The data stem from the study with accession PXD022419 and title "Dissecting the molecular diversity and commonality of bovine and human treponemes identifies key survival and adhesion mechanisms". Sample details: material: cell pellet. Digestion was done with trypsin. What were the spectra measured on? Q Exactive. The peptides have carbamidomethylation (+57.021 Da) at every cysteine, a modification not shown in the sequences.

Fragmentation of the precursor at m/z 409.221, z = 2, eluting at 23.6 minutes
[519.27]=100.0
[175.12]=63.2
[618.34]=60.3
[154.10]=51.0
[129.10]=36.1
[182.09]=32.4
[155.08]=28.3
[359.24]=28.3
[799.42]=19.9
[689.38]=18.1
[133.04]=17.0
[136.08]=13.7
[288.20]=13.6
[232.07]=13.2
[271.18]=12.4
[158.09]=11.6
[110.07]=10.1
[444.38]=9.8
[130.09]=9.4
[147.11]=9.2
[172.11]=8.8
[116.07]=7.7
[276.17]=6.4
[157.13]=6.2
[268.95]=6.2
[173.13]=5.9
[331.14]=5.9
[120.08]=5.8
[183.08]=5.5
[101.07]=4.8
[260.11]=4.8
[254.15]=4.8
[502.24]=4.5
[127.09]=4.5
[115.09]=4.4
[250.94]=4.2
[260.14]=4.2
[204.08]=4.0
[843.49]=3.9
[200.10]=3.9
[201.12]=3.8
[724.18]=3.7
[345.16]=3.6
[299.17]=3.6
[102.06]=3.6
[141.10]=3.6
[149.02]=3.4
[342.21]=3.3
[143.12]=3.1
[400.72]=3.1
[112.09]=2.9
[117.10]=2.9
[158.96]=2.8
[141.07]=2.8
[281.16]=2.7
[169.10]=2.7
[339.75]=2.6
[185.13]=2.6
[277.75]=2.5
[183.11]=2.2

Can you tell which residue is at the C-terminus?
That is arginine (R).

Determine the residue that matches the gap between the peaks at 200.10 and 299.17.
Observed 99.07, residue mass 99.07, matched to valine (V).

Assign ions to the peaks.
a1	101.07
imm. R-NH3	112.09
imm. C(cam)	133.04
internal AL-CO	157.13
y1-NH3	158.09
a2	172.11
y1	175.12
b2-H2O	182.09
b2-NH3	183.08
internal AL	185.13
b2	200.10
internal CA-CO	204.08
internal CA	232.07
internal VC	260.11
y4++	260.14
a3	271.18
b3-H2O	281.16
y2	288.20
b3	299.17
internal AVC	331.14
y3-NH3	342.21
internal CAL	345.16
y3	359.24
y4-NH3	502.24
y4	519.27
y5	618.34
y6	689.38

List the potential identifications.
QAVCALR
How sure: 99%
Other contenders: nothing close

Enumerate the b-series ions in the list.
b2 and b3.